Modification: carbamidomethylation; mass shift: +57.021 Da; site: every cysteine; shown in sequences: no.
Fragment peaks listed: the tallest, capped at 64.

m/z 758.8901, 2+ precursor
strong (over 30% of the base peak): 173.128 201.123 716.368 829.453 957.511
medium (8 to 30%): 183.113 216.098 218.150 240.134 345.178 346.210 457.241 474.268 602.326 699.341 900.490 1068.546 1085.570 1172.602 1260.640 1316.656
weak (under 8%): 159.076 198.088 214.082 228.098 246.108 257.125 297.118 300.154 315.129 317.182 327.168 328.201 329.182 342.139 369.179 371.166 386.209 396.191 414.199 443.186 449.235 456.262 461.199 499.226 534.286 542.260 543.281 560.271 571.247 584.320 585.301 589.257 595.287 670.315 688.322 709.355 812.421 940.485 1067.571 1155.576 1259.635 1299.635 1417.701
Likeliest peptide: VTGSSQGAINQQQAK
Estimated confidence: firm, 99%
Alternatives: n/a
Chemical formula: C61H105N21O24
Monoisotopic mass: 1515.7641 Da
Share of listed intensity explained: 87%
Bonds covered: 13 of 14
Protein match: SEA domain-containing protein (RvY_16129-2, A0A1D1VXD7)
Position in protein: 233-247
Protein's organism: Ramazzottius varieornatus
Order not shown by the fragments: A14-K15
Ions assigned: int(TG) at 159.076, a2 at 173.128, b2-18 at 183.113, int(SQ-18) at 198.088, b2 at 201.123, int(SQ) at 216.098, y2 at 218.150, int(TGS-18) at 228.098, b3-18 at 240.134, int(TGS) at 246.108, int(QQ) at 257.125, a4 at 317.182, b4-18 at 327.168, y3-17 at 329.182, b4 at 345.178, y3 at 346.210, int(NQQ) at 371.166, b5-18 at 414.199, y4-17 at 457.241, y4 at 474.268, int(NQQQ) at 499.226, b6-18 at 542.260, b6 at 560.271, y5-17 at 585.301, y5 at 602.326, b8-18 at 670.315, b8 at 688.322, y6-17 at 699.341, y14(2+) at 709.355, y6 at 716.368, y7-17 at 812.421, y7 at 829.453, y8 at 900.490, y9-17 at 940.485, y9 at 957.511, y10-17 at 1068.546, y10 at 1085.570, y11-17 at 1155.576, y11 at 1172.602, y12 at 1259.635, y12 13C at 1260.640, b13 at 1299.635, y13 at 1316.656, y14 at 1417.701

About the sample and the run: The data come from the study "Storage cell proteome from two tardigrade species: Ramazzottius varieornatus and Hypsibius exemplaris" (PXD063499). Species listed for the study: Ramazzottius varieornatus and Hypsibius exemplaris. Two tardigrade species with different desiccation tolerance were compared by proteomics of their isolated storage cells, aiming to identify protein differences that could explain the tolerance disparity. Storage cells were isolated from starved adult animals of each species. Sample conditions: material: storage cells; treatment: starved 48 h. The digest was prepared with trypsin. The instrument in this experiment was Orbitrap Exploris 480; ions were fragmented by HCD.